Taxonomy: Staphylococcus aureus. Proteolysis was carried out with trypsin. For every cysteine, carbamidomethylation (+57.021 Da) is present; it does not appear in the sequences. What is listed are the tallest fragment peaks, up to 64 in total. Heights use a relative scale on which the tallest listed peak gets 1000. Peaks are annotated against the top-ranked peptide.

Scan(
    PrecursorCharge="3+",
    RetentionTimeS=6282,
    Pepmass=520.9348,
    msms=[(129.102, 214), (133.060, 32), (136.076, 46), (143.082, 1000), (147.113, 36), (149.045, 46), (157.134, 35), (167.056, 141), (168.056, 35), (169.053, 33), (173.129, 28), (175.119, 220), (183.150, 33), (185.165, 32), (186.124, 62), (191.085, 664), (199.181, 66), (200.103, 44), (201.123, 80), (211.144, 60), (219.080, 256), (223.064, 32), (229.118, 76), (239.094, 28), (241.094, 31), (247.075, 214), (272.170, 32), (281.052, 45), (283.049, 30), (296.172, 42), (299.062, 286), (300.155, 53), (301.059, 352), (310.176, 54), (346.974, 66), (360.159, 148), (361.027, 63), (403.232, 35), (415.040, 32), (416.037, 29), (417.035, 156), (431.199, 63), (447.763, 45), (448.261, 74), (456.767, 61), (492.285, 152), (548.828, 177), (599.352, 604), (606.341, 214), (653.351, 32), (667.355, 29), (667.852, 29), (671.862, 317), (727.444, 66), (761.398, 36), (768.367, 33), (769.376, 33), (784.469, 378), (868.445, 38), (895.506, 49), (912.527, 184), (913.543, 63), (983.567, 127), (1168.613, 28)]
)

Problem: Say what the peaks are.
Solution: 175.119: y1; 186.124: internal GK; 191.085: a2; 200.103: internal AQ; 201.123: internal DL-CO; 219.080: b2; 229.118: internal DL; 247.075: internal MD; 300.155: internal DLA; 360.159: internal MDL; 403.232: y3; 431.199: internal MDLA; 447.763: y8-H2O++; 456.767: y8++; 492.285: y9++; 548.828: y10++; 599.352: y5; 606.341: y11++; 671.862: y12++; 727.444: y6; 784.469: y7; 895.506: y8-NH3; 912.527: y8; 983.567: y9

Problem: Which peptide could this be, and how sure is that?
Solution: SMMDLAQGKPVLDR - very high, 99%